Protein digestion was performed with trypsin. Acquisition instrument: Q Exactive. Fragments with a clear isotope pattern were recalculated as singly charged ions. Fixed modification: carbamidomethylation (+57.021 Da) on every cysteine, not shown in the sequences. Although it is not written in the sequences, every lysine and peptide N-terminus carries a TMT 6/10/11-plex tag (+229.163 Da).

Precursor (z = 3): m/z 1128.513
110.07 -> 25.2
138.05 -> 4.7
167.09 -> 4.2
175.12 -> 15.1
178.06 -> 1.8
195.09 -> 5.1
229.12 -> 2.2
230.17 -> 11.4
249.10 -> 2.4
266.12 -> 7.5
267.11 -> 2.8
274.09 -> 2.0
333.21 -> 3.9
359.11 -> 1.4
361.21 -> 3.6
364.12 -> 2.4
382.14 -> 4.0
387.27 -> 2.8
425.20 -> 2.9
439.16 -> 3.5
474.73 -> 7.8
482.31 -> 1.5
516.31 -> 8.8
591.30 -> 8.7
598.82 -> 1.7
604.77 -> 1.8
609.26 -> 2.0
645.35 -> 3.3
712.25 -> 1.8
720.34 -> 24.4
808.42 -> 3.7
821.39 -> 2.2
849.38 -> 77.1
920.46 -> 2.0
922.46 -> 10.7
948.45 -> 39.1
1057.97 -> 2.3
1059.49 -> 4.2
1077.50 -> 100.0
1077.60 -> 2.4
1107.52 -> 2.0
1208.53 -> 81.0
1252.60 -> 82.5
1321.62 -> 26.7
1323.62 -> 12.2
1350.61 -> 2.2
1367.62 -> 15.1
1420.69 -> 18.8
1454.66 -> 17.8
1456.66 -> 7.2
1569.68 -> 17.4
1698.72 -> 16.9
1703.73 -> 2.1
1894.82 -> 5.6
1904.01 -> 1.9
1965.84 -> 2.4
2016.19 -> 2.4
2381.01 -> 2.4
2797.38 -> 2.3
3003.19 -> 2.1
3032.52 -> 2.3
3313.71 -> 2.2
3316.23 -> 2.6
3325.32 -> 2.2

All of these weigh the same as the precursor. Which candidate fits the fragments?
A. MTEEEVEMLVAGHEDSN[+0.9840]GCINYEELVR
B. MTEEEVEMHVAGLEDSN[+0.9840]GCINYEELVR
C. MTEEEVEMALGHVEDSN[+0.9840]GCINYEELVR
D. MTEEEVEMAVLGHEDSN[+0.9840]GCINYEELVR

The answer is A.

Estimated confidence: 0.99
Ions assigned:
110.07 Imm-H
167.09 int. GH-CO
175.12 y1
195.09 int. GH
229.12 int. EV
230.17 intact tag
249.10 int. HE-H2O
266.12 int. AGH
267.11 int. HE
333.21 a1
361.21 b1
364.12 int. HED-H2O
382.14 int. HED
387.27 y3
439.16 int. GHED
516.31 y4
591.30 b3
645.35 y5
720.34 b4
808.42 y6
821.39 a5
849.38 b5
920.46 a6
922.46 y7
948.45 b6
1059.49 b7-H2O
1077.50 b7
1208.53 b8
1252.60 y10
1321.62 b9
1350.61 y11-NH3
1367.62 y11
1420.69 b10
1454.66 y12
1569.68 y13
1698.72 y14